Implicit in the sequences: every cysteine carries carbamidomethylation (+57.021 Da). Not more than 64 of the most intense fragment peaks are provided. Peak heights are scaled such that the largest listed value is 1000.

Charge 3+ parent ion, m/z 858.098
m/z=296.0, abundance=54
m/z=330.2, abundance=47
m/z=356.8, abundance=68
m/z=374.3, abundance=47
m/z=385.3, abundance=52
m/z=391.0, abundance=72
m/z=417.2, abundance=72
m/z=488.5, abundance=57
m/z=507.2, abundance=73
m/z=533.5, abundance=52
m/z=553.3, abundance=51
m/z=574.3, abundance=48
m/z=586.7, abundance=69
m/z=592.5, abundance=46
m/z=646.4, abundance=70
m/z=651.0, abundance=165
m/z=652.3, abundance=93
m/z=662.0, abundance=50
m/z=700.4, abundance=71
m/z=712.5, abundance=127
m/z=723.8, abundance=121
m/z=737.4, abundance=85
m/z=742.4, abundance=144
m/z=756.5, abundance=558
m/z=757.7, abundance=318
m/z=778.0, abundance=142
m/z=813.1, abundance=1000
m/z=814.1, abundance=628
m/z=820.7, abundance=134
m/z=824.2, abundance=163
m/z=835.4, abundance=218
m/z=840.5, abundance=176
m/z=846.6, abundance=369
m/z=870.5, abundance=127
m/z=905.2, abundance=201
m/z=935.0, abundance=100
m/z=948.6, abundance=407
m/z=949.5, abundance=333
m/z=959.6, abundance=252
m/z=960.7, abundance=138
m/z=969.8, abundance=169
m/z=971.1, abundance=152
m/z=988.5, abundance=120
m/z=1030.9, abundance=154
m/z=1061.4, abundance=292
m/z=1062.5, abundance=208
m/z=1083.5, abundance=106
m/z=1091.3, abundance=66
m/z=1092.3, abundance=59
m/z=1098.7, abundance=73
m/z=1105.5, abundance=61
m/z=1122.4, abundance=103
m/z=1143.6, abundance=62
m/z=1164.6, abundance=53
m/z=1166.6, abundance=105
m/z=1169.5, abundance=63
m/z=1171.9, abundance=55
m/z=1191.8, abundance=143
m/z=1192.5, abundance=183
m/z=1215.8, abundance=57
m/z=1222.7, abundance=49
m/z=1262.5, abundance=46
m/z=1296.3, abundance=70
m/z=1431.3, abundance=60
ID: (carb)-FSLDEEAILPDQIVCSPVPMLR
ID confidence: unlikely
Neutral mass: 2571.272 Da
Fragment ions: 356.8 y6^2 | 586.7 y10^2 | 712.5 y6 | 756.5 y13^2 | 813.1 y14^2 | 835.4 b7 | 905.2 y16^2 | 948.6 b8 | 959.6 y8 | 960.7 y8 isotope | 969.8 y17^2 | 1061.4 b9 | 1062.5 b9 isotope | 1191.8 y21^2

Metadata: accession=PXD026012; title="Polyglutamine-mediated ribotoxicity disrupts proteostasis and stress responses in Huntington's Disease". Species listed for the study: Homo sapiens and Mus musculus. Experimental condition: method: CID, ion trap MS/MS peak list (MaxQuant). Digest: trypsin. Fragment m/z values are accurate only to about 0.5.